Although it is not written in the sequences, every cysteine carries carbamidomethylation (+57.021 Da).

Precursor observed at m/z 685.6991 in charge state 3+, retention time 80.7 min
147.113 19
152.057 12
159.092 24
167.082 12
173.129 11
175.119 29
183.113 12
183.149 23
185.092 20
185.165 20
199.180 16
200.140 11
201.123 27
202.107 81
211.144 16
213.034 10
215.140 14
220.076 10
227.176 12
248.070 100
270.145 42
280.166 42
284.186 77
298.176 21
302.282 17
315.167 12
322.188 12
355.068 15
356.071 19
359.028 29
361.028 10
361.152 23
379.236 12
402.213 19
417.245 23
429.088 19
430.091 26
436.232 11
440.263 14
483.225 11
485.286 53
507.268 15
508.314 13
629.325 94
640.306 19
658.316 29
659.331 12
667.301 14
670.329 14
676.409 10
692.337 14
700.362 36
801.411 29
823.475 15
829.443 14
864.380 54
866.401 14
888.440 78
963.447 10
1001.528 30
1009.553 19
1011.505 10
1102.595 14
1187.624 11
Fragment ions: y1 at 147.113; y4 at 417.245; y6 at 629.325; y6++ at 315.167; y7 at 700.362; y8 at 801.411; y9 at 888.440; y10 at 1001.528; y12 at 1187.624; b2 at 248.070; b3 at 361.152; b6 at 658.316; y2-H2O at 200.140; y2-NH3 at 201.123; b6-H2O at 640.306; a2 at 220.076; internal TAP at 270.145; internal IPS-H2O at 280.166; internal IPS at 298.176; internal PSLPI at 508.314
Top candidate: SCIPSLPISVISTAPDAQAK, 99%
Modified residues: only the fixed ones | Molecular formula: C89H151N23O30S | Calculated monoisotopic mass: 2054.0718 Da | Precursor error: +1.8 ppm | Intensity explained: 43% | Cleavages seen: 11 of 19 | From protein: 2-oxoglutarate dehydrogenase, mitochondrial (OGDC, D7FKZ0) | Protein positions: 662-681 | Organism: Ectocarpus siliculosus | Neutral mass: 2054.075 Da

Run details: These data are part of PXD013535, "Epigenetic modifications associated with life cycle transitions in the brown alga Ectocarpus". Sample origin: Ectocarpus siliculosus. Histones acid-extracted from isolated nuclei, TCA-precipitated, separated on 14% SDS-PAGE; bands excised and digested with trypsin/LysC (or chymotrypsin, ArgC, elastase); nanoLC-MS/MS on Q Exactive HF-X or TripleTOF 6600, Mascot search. Recorded for this sample: strain: Ec32; material: histones from isolated nuclei; extract: acid-extracted histones, SDS-PAGE gel band, protease digest. Digestion protease: trypsin. Instrument: Q Exactive HF-X, HCD.